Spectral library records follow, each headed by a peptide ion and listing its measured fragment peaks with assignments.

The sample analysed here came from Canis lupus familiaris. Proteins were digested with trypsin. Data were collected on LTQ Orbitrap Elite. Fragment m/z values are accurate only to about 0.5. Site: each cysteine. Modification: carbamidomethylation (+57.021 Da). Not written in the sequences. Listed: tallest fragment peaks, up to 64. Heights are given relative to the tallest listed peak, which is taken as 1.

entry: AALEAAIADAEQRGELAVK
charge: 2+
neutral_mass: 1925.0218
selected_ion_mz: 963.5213
mz_array: [414.24, 430.45, 450.35, 482.35, 524.36, 527.31, 616.31, 640.37, 641.48, 655.09, 655.80, 671.35, 691.68, 692.91, 706.48, 711.46, 713.61, 749.57, 754.68, 771.43, 773.75, 816.19, 833.79, 857.62, 884.43, 892.74, 900.57, 901.59, 907.99, 921.56, 928.43, 929.35, 935.76, 936.81, 946.40, 955.24, 970.56, 1100.71, 1101.70, 1102.68, 1154.69, 1215.75, 1216.73, 1225.82, 1253.49, 1269.80, 1270.71, 1286.70, 1287.72, 1289.12, 1310.81, 1311.71, 1382.79, 1399.71, 1400.94, 1470.93, 1471.96, 1496.83, 1497.91, 1609.76, 1610.85, 1680.95, 1780.06, 1781.01]
intensity_array: [0.146, 0.205, 0.123, 0.154, 0.121, 0.225, 0.151, 0.169, 0.125, 0.134, 0.122, 0.156, 0.139, 0.162, 0.200, 0.285, 0.420, 0.149, 0.130, 0.191, 0.136, 0.155, 0.116, 0.133, 0.172, 0.176, 0.195, 0.171, 0.135, 0.263, 0.175, 0.193, 0.194, 0.151, 0.119, 0.296, 0.266, 0.676, 0.582, 0.141, 0.132, 0.659, 0.310, 0.139, 0.123, 0.138, 0.123, 1.000, 0.515, 0.132, 0.335, 0.168, 0.161, 0.281, 0.361, 0.167, 0.196, 0.360, 0.310, 0.235, 0.164, 0.283, 0.165, 0.114]
annotation: [null, "y4", null, null, null, "b6", "y6", "b7", null, null, null, null, null, null, null, "b8", null, null, null, "y15^2+", null, null, null, null, null, "y17^2+", "y8", null, null, null, null, null, null, null, null, null, null, "y10", "y10 M+1", null, "b12", "y11", "y11 M+1", null, null, null, null, "y12", "y12 M+1", null, "b13", "b13 M+1", "y13-NH3", "y13", null, "y14", null, "b15", "b15 M+1", "b16", "b16 M+1", "b17", "b18", "b18 M+1"]
P(correct): 0.99

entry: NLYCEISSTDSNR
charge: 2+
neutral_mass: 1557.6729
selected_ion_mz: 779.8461
mz_array: [332.10, 373.29, 376.28, 388.21, 391.12, 437.20, 491.28, 494.33, 533.27, 534.28, 550.32, 551.23, 571.32, 575.40, 588.44, 592.27, 633.09, 643.71, 647.33, 648.38, 656.54, 657.49, 662.70, 663.41, 666.47, 671.44, 679.30, 680.36, 722.95, 727.72, 729.60, 730.47, 731.30, 748.54, 749.43, 753.20, 754.04, 757.56, 758.37, 759.38, 761.75, 762.42, 765.28, 766.32, 767.30, 769.99, 793.39, 794.29, 823.90, 862.58, 863.36, 879.47, 880.44, 881.41, 954.02, 967.52, 1008.54, 1009.56, 1010.89, 1026.36, 1168.54, 1169.57, 1331.66, 1332.70]
intensity_array: [0.047, 0.063, 0.054, 0.043, 0.321, 0.059, 0.174, 0.067, 0.068, 0.039, 0.087, 0.072, 0.043, 0.048, 0.055, 0.121, 0.046, 0.055, 0.049, 0.057, 0.434, 0.115, 0.116, 0.046, 0.348, 0.049, 0.511, 0.229, 0.099, 0.107, 0.065, 0.093, 0.052, 0.074, 0.045, 0.042, 0.047, 0.067, 0.082, 0.073, 0.128, 0.262, 0.124, 1.000, 0.377, 0.064, 0.180, 0.081, 0.038, 0.054, 0.102, 0.335, 0.367, 0.049, 0.086, 0.050, 0.367, 0.081, 0.058, 0.048, 0.542, 0.196, 0.275, 0.194]
annotation: [null, "b3-H2O", "y3", null, "b3", null, "y4", null, "b4-H2O", null, null, "b4", null, null, null, "y5", null, null, null, null, null, null, null, "b5-NH3", "y11^2+", null, "y6", "b5", "y12^2+", null, null, null, null, null, null, null, null, null, null, null, null, null, null, "y7", "y7 M+1", null, "b6", "b6 M+1", null, null, "b7-NH3", "y8", "b7", "b7 M+1", null, "b8", "y9", "y9 M+1", null, null, "y10", "y10 M+1", "y11", "y11 M+1"]
P(correct): 0.99

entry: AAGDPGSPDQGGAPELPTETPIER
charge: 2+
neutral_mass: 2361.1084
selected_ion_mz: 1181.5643
mz_array: [514.29, 556.25, 557.25, 615.36, 656.35, 704.06, 726.41, 744.35, 767.35, 840.41, 852.10, 896.24, 897.05, 904.17, 905.60, 936.92, 942.44, 943.50, 953.04, 954.58, 980.47, 1010.49, 1015.75, 1024.65, 1027.77, 1036.72, 1037.53, 1055.50, 1056.57, 1063.53, 1064.33, 1071.65, 1081.48, 1082.43, 1095.16, 1106.59, 1110.66, 1136.66, 1137.50, 1138.51, 1139.45, 1163.57, 1164.61, 1281.67, 1282.69, 1307.56, 1308.65, 1352.67, 1402.55, 1409.78, 1410.79, 1420.61, 1421.62, 1447.67, 1466.79, 1467.73, 1594.86, 1595.71, 1748.73, 1806.89, 1807.85, 1848.95, 1849.84, 1951.70]
intensity_array: [0.072, 0.081, 0.036, 0.057, 0.027, 0.027, 0.027, 0.031, 0.061, 0.036, 0.026, 0.043, 0.027, 0.049, 0.024, 0.027, 0.559, 0.167, 0.027, 0.029, 0.037, 0.042, 0.116, 1.000, 0.032, 0.086, 0.031, 0.126, 0.047, 0.053, 0.031, 0.036, 0.465, 0.131, 0.027, 0.038, 0.102, 0.035, 0.031, 0.196, 0.031, 0.089, 0.159, 0.694, 0.231, 0.081, 0.038, 0.078, 0.103, 0.073, 0.027, 0.269, 0.122, 0.026, 0.076, 0.070, 0.031, 0.026, 0.080, 0.107, 0.049, 0.072, 0.035, 0.026]
annotation: ["y4", "b7", "b7 M+1", "y5", null, null, "y6-H2O", "y6", null, null, null, "b10", "b10 M+1", "y17^2+", null, null, "y8", "y8 M+1", null, null, null, "b12", "y20-H2O^2+", "y20^2+", null, null, null, "y9", "y9 M+1", "b13-H2O", "b13-H2O M+1", null, "b13", "b13 M+1", null, null, "y22^2+", null, null, null, null, null, null, "y11", "y11 M+1", "b15", "b15 M+1", "y12", "b16-H2O", "y13", "y13 M+1", "b16", "b16 M+1", null, "y14", "y14 M+1", "y15", "y15 M+1", null, "y17", "y17 M+1", "b20", "b20 M+1", null]
P(correct): 0.99

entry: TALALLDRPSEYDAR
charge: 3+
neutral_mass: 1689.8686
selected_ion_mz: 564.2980
mz_array: [173.08, 199.15, 201.39, 241.06, 242.16, 246.18, 253.20, 268.24, 286.15, 287.35, 329.03, 339.21, 340.20, 357.24, 358.22, 360.29, 371.53, 381.63, 390.12, 399.60, 419.45, 427.78, 442.05, 452.21, 453.22, 470.27, 471.46, 497.27, 507.08, 510.37, 514.04, 520.30, 534.31, 536.32, 538.52, 547.42, 554.69, 555.39, 575.29, 583.39, 611.43, 632.51, 667.97, 676.47, 698.32, 703.53, 704.59, 714.89, 723.93, 724.88, 732.85, 734.65, 751.52, 760.12, 795.65, 837.43, 838.45, 854.69, 863.47, 913.90, 976.60, 1089.60, 1090.78, 1160.65]
intensity_array: [0.038, 0.016, 0.015, 0.033, 0.018, 0.115, 0.016, 0.022, 0.122, 0.015, 0.019, 0.026, 0.024, 0.118, 0.023, 0.018, 0.021, 0.016, 0.020, 0.022, 0.029, 0.071, 0.018, 0.122, 0.016, 0.106, 0.023, 0.041, 0.153, 0.019, 0.017, 0.036, 0.026, 0.015, 0.018, 0.023, 0.363, 0.192, 0.038, 0.021, 0.618, 0.029, 0.764, 0.044, 0.024, 0.749, 0.016, 0.020, 0.058, 0.015, 0.018, 0.030, 0.022, 1.000, 0.071, 0.064, 0.028, 0.024, 0.049, 0.016, 0.036, 0.020, 0.021, 0.032]
annotation: ["b2", null, null, null, null, "y2", null, "b3-H2O", "b3", null, null, "b4-H2O", null, "b4", "b4 M+1", null, null, null, null, null, null, "b8^2+", null, "b5-H2O", "b5-H2O M+1", "b5", "b5 M+1", "y8^2+", "y13^3+", null, null, null, null, null, null, null, "y9^2+", null, "b11-H2O^2+", "b6", "y10^2+", null, "y11^2+", null, "b7", "y12^2+", null, null, null, null, null, null, null, "y13^2+", "y14^2+", "y7", "y7 M+1", null, null, null, null, null, null, null]
P(correct): 0.99